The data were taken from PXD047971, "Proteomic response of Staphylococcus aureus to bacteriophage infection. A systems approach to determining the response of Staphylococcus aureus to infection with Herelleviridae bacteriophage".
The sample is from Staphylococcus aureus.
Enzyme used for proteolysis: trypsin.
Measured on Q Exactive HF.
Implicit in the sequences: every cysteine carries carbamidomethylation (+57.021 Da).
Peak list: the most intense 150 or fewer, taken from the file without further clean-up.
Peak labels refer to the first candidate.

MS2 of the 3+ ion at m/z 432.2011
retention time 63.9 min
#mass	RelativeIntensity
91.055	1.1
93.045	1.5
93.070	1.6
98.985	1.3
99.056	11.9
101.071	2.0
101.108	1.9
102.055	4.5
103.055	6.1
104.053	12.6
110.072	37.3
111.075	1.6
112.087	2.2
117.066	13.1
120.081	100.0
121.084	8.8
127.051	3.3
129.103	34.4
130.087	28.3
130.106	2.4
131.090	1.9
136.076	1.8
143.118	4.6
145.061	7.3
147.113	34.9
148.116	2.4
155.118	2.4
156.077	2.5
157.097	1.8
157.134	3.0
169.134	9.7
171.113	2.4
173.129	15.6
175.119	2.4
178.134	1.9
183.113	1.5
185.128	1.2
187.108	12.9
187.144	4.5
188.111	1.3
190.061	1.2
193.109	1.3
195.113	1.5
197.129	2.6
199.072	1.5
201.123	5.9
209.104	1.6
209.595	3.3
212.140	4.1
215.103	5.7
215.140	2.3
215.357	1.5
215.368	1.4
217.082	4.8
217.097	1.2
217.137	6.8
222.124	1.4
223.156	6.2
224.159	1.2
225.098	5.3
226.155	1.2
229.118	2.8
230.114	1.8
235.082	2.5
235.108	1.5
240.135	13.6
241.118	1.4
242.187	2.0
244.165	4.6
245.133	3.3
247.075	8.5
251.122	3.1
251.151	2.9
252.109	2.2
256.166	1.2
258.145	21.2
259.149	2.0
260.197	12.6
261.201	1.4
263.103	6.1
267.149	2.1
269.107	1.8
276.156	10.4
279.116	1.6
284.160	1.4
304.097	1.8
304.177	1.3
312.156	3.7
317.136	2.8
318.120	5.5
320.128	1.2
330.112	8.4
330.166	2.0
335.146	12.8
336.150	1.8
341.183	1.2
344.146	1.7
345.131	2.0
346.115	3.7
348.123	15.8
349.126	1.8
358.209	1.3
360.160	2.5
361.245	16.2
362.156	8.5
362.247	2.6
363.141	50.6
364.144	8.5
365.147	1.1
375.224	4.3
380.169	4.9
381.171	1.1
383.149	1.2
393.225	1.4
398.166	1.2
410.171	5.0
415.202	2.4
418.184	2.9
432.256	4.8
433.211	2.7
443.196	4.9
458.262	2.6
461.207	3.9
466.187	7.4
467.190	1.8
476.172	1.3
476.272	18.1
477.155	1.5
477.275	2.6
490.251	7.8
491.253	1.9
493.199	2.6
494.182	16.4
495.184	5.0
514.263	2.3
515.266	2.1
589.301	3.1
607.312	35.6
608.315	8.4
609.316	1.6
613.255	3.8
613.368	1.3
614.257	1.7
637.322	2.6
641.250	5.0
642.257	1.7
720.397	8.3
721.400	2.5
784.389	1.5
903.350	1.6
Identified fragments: 101.071: a1, 101.108: immonium K, 102.055: immonium E, 104.053: immonium M, 110.072: immonium H, 111.075: immonium H iso1, 120.081: immonium F, 121.084: immonium F iso1, 129.103: y1-H2O, 130.087: y1-NH3, 130.106: y1-H2O iso1, 131.090: y1-NH3 iso1, 147.113: y1, 148.116: y1 iso1, 187.108: int. DV-CO, 188.111: int. DV-CO iso1, 201.123: int. VE-CO, 215.103: int. DV, 225.098: b2-H2O, 229.118: int. VE, 235.108: int. FD-CO, 251.122: int. MF-CO, 252.109: int. NH, 258.145: y2-H2O, 259.149: y2-H2O iso1, 263.103: int. FD, 269.107: int. HM, 276.156: y2, 279.116: int. MF, 344.146: int. DVE, 362.156: b3-H2O, 363.141: b3-NH3, 364.144: b3-NH3 iso1, 365.147: b3-NH3 iso2, 375.224: y3, 380.169: b3, 381.171: b3 iso1, 383.149: int. NHM, 410.171: int. FFD, 490.251: y4, 491.253: y4 iso1, 493.199: b4-H2O, 494.182: b4-NH3, 495.184: b4-NH3 iso1, 637.322: y5, 641.250: b5-NH3, 642.257: b5-NH3 iso1, 784.389: y6, 903.350: b7-NH3
Putative peptide: QNHMFFDVEK (confidence 0.99)
Modified residues: none; Calculated mass: 1293.5812 Da; Error: +0.2 ppm; Share of listed intensity explained: 53%; Order not fixed by the main ion series: Q1-H3